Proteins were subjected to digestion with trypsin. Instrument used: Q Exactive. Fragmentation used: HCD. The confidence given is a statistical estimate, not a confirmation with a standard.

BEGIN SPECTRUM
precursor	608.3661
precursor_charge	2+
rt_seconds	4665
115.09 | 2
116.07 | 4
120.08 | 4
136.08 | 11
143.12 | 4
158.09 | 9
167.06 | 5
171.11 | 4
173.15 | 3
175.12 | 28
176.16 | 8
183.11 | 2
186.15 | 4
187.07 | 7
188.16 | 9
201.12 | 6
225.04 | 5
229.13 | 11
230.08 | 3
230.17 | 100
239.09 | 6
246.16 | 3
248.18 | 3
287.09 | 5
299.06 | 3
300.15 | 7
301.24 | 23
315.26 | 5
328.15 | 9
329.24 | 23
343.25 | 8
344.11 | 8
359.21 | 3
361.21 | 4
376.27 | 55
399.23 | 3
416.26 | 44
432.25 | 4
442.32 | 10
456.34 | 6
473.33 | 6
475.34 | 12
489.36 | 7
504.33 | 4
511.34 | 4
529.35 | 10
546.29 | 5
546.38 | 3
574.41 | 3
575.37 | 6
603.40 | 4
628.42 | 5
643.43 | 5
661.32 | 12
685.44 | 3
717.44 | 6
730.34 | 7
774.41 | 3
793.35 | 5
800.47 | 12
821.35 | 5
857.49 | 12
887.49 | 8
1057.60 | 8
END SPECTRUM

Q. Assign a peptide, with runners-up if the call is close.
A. [TMT6plex]-VLSVGDGIAR 0.99

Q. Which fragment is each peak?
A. y1-NH3 = 158.09; y1 = 175.12; y2-NH3 = 229.13; internal-GDG = 230.08; tag ion = 230.17; y2 = 246.16; a1 = 301.24; b1 = 329.24; y4-NH3 = 399.23; y4 = 416.26; b2 = 442.32; b3-H2O = 511.34; b3 = 529.35; b4 = 628.42; b5 = 685.44; y8 = 774.41; b6 = 800.47; b7 = 857.49; y9 = 887.49